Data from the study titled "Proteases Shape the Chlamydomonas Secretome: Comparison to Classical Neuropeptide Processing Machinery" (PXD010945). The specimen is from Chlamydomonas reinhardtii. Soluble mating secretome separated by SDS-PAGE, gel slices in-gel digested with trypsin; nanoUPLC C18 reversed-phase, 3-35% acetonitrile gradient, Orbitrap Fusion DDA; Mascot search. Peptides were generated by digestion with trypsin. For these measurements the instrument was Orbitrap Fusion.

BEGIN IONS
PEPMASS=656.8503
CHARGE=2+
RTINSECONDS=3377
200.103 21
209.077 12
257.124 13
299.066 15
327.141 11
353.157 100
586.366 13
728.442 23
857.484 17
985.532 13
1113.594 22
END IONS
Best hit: AQGAQEAAAIVQR
Conf.: confident, 99%
Formula: C54H93N19O19; Calculated monoisotopic mass: 1311.6895 Da; Precursor mass error: -2.6 ppm; Intensity explained: 47%; Backbone bonds with an ion: 6 of 12; Source protein: Uncharacterized protein (CHLRE_07g331750v5, A8IGZ3); Residues: 2-14; Neutral mass: 1311.686 Da; Stretches of unproven order: A1-Q2, A9-R13
Identified fragments: [(728.442, "y7"), (1113.594, "y11"), (200.103, "b2"), (857.484, "y8"), (985.532, "y9"), (257.124, "b3"), (586.366, "y5")]